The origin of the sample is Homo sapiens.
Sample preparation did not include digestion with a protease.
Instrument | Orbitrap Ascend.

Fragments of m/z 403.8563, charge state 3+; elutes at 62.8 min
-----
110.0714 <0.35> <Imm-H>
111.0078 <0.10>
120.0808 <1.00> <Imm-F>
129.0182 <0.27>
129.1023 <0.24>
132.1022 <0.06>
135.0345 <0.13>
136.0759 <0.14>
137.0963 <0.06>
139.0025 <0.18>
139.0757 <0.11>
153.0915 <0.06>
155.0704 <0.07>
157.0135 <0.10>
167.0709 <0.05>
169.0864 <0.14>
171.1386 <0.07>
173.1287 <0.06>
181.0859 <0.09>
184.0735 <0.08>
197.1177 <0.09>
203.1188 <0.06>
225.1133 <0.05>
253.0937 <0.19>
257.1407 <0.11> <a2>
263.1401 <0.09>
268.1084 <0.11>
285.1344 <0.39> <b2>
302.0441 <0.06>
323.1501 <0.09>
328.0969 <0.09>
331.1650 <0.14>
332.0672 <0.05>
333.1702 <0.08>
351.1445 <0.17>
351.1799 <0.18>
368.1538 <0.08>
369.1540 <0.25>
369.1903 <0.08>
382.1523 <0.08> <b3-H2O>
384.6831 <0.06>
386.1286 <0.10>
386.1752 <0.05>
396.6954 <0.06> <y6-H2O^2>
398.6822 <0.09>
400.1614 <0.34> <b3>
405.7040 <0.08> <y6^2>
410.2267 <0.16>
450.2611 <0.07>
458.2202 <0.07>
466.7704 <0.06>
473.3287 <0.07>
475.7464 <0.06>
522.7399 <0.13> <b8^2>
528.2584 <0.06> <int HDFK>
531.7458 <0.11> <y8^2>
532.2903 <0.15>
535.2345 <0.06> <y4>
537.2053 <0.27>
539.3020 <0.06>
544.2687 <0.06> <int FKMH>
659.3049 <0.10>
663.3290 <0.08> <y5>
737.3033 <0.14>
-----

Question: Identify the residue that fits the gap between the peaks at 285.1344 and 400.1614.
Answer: The step is 115.0270; aspartate (D) has residue mass 115.0269 and matches it.

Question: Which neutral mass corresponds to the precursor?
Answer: Taking the proton mass 1.00728 off the m/z and then multiplying by 3 gives 1208.547 Da.

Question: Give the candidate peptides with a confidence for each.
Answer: FHDFKMHTF
Certainty: very high

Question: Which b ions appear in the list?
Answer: b2, b3 and b8.

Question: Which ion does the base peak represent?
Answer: The annotation at m/z 120.0808 is Imm-F, which stands for the immonium ion of phenylalanine.

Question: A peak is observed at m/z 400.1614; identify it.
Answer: m/z 400.1614, ion b3, the first 3 residues (FHD), charge 1+.